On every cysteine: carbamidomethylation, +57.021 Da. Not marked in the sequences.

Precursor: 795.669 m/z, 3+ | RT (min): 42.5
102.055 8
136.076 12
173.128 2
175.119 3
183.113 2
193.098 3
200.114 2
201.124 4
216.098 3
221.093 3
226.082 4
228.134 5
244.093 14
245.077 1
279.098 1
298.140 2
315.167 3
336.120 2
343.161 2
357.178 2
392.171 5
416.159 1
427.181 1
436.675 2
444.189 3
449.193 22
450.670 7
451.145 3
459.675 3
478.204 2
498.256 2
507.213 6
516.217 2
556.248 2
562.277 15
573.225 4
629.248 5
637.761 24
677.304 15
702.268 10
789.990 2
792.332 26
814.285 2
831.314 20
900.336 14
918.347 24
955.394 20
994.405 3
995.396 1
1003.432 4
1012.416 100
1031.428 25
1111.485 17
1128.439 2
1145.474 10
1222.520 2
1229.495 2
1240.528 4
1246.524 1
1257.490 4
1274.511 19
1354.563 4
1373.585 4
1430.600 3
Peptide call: [+43.0058]-REDEEESLNEVGYDDIGGCR
How sure: very strong
Other possibilities: none close
Mods: carbamylation on the N-terminus; Chemical formula: C94H145N29O42S; Theoretical neutral mass: 2383.9823 Da; Share of listed intensity explained: 98%; Bond coverage: 17 of 19; Neutral mass: 2383.985 Da; Stretches of unproven order: E2-D3, G18-C19
Fragment ions:
| m/z | ion |
|---|---|
| 102.055 | Imm-E |
| 136.076 | Imm-Y |
| 173.128 | SL-CO internal |
| 175.119 | y1 |
| 183.113 | SL-H2O internal |
| 193.098 | GY-CO internal |
| 200.114 | b1 |
| 201.124 | SL internal |
| 216.098 | NE-CO internal |
| 221.093 | GY internal |
| 226.082 | NE-H2O internal |
| 228.134 | LN internal |
| 244.093 | NE internal |
| 245.077 | ED internal |
| 279.098 | YD internal |
| 315.167 | SLN internal |
| 336.120 | GYD internal |
| 343.161 | NEV internal |
| 357.178 | LNE internal |
| 392.171 | y3 |
| 416.159 | b6^2 |
| 444.189 | b3 |
| 449.193 | y4 |
| 450.670 | b7-H2O^2 |
| 451.145 | GYDD internal |
| 459.675 | b7^2 |
| 478.204 | y8^2 |
| 507.213 | b8-H2O^2 |
| 516.217 | b8^2 |
| 556.248 | y10^2 |
| 562.277 | y5 |
| 573.225 | b4 |
| 629.248 | b10-NH3^2 |
| 637.761 | b10^2 |
| 677.304 | y6 |
| 702.268 | b5 |
| 789.990 | prec-NH3^3 |
| 792.332 | y7 |
| 814.285 | b6-NH3 |
| 831.314 | b6 |
| 900.336 | b7-H2O |
| 918.347 | b7 |
| 955.394 | y8 |
| 994.405 | y9-H2O |
| 995.396 | y9-NH3 |
| 1003.432 | a8 |
| 1012.416 | y9 |
| 1031.428 | b8 |
| 1111.485 | y10 |
| 1128.439 | b9-NH3 |
| 1145.474 | b9 |
| 1222.520 | y11-H2O |
| 1240.528 | y11 |
| 1246.524 | a10 |
| 1257.490 | b10-NH3 |
| 1274.511 | b10 |
| 1354.563 | y12 |
| 1373.585 | b11 |
| 1430.600 | b12 |

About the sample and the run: The analysed material came from Homo sapiens. The sample: clinical group: histologically normal; time: adult; material: adrenal gland; extract: basic reversed-phase peptide fractionation; method: basic reversed-phase fractionation, LTQ Orbitrap Velos; fraction: 27. Protease used: trypsin. Fragmented by HCD.